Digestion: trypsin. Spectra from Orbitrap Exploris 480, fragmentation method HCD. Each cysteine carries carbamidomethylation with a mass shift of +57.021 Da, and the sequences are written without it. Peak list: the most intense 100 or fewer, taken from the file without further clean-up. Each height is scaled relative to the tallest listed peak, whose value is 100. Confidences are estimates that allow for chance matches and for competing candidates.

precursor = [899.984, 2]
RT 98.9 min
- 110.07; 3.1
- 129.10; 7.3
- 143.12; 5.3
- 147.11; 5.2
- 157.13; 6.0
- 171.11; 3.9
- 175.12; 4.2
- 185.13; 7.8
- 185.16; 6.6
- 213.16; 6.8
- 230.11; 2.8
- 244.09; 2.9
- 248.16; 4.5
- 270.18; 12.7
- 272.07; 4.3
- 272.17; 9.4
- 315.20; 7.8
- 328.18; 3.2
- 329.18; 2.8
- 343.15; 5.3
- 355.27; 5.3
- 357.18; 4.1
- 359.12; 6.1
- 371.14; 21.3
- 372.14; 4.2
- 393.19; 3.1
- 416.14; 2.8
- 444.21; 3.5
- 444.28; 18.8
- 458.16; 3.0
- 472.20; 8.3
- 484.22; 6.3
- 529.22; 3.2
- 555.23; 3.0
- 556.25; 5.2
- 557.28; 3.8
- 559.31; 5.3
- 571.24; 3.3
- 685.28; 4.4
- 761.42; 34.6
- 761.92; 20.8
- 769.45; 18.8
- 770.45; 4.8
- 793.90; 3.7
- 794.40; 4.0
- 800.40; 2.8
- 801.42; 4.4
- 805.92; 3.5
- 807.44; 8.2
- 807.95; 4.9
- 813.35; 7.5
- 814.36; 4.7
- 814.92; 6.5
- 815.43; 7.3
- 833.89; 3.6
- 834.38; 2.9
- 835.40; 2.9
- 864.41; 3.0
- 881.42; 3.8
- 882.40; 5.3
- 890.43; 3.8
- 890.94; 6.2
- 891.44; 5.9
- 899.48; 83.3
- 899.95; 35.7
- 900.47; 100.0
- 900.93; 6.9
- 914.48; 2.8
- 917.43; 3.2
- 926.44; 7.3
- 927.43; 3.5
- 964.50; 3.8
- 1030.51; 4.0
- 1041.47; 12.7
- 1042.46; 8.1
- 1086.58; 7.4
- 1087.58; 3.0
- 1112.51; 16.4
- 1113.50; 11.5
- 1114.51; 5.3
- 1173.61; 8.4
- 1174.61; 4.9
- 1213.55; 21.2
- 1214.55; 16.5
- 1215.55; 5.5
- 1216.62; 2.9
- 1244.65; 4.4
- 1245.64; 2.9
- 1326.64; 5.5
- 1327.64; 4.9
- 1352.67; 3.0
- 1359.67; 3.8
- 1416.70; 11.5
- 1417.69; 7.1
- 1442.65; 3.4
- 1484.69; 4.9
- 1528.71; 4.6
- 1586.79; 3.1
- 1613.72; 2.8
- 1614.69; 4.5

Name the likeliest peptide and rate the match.
VLGIGDASGM[+15.9949]LPIDPVTK (confidence 0.99)

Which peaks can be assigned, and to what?
y1-H2O 129.10; y1 147.11; a2 185.16; b2 213.16; int GDA 244.09; y2 248.16; b3 270.18; int IGDA 357.18; y4 444.28; y5 559.31; y7 769.45; y7 M+1 770.45; y16++ 793.90; y16++ M+1 794.40; b10 917.43; b11 1030.51; y10 1086.58; y10 M+1 1087.58; y11 1173.61; y11 M+1 1174.61; y12 1244.65; y12 M+1 1245.64; y13 1359.67; y14 1416.70; y14 M+1 1417.69; y16 1586.79